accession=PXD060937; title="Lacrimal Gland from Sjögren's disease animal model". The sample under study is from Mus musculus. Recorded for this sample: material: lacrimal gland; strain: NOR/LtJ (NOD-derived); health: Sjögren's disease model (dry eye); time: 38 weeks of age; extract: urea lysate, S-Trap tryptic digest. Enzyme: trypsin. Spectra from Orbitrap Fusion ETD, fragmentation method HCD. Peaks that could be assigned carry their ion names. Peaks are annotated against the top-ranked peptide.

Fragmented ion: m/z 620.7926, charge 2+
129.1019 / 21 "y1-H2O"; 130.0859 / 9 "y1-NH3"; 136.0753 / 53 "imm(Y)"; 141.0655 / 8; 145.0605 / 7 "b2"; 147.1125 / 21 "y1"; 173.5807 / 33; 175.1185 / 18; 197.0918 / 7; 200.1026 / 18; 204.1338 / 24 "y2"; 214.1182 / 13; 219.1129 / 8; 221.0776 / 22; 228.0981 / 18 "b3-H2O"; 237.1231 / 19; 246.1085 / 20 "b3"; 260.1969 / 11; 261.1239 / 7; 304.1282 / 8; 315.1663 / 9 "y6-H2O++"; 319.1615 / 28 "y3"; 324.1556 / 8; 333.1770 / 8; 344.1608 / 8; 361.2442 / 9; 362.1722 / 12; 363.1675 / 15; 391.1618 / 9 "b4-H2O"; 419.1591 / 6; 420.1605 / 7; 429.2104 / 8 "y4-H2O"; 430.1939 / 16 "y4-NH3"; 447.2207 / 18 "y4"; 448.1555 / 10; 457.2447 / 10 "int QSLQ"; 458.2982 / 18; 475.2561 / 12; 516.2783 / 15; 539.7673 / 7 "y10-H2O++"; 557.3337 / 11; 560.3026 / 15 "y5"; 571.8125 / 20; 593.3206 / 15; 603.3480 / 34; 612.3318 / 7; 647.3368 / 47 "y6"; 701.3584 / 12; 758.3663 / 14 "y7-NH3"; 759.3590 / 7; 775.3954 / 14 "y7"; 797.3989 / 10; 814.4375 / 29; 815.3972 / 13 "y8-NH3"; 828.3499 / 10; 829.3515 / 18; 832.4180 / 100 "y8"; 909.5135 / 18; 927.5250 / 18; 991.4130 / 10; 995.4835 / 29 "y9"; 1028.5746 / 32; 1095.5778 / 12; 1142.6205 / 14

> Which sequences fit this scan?
1) SGTYGQSLQDGK | 0.99
Probably co-isolated: VNTLIRPDGEK [z=2] - 214.1182 [b2], 333.1770 [y3], 701.3584 [y6], 814.4375 [y7], 909.5135 [b8], 927.5250 [y8], 1028.5746 [y9], 1095.5778 [b10], 1142.6205 [y10]